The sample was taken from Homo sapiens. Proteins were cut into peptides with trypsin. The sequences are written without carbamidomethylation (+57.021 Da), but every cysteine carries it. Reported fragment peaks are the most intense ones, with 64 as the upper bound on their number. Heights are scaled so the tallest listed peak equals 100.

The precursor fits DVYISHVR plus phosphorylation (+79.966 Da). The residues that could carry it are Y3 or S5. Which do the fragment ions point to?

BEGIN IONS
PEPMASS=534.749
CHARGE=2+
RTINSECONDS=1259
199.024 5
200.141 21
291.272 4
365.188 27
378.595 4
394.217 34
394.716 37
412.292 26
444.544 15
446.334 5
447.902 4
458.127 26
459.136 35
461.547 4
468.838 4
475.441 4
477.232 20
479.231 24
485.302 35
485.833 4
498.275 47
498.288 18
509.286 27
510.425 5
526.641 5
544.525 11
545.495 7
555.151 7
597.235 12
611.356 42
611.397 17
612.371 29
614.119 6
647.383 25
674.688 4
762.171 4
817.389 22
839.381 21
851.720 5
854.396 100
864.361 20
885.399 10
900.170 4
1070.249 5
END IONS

The site is Y3, that is, DVY(+79.97)ISHVR. The signal assigned to b3 at 458.127, y4 at 498.275 and y5 at 611.356 is compatible with Y3 and not with S5.

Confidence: 0.98
Ion assignments: 394.217 -> y3-NH3 | 458.127 -> b3 | 477.232 -> y7^2 | 498.275 -> y4 | 611.356 -> y5 | 854.396 -> y6